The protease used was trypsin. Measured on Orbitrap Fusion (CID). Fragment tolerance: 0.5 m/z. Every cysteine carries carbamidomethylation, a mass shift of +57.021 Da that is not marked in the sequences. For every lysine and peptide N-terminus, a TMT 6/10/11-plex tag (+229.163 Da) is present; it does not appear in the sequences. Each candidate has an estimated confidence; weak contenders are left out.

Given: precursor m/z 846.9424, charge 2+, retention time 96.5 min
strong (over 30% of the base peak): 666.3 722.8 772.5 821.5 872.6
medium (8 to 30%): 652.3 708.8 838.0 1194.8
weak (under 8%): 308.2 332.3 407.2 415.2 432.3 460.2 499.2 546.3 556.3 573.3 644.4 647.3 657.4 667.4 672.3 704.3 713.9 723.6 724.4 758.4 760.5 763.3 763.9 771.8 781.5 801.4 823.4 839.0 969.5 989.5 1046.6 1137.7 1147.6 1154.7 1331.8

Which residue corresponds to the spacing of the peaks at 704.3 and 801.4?
The distance between the peaks is 97.1, which fits the residue mass of proline (P), 97.1.

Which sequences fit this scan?
1) ANMTGPAPPAGHLVM 99%

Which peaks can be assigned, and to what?
y7 724.4, y8 821.5, y10 989.5, y11 1046.6, b2 415.2, b3 546.3, b4 647.3, b5 704.3, b6 801.4, b7 872.6, b8 969.5, b10 1137.7, b11 1194.8, b12++ 666.3, b13++ 722.8, b14++ 772.5, precursor-H2O++ 838.0